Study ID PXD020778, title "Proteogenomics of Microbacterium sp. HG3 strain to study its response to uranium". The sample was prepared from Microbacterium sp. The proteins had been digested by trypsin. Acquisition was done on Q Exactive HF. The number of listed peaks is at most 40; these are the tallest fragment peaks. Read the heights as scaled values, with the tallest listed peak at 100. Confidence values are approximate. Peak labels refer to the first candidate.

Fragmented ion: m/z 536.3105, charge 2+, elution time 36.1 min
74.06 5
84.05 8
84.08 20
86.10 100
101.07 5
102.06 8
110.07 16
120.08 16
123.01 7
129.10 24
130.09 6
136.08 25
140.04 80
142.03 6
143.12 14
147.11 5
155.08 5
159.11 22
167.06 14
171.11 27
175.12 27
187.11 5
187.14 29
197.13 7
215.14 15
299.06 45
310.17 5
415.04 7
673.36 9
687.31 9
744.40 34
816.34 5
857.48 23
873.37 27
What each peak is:
y1 +R	175.12
y5	673.36
y6 +A	744.40
y7 +I	857.48
b2 +LT	215.14
b2-18	197.13
a2	187.14
imm. T	74.06
imm. E-18	84.05
imm. L/I	86.10
imm. Q	101.07
imm. E	102.06
Hits: {"LTIAQEQLR": "98%"}
PTMs: none
Elemental formula: C46H82N14O15
Precursor error: -1.8 ppm
Explained intensity: 41%
Measured neutral mass: 1070.606 Da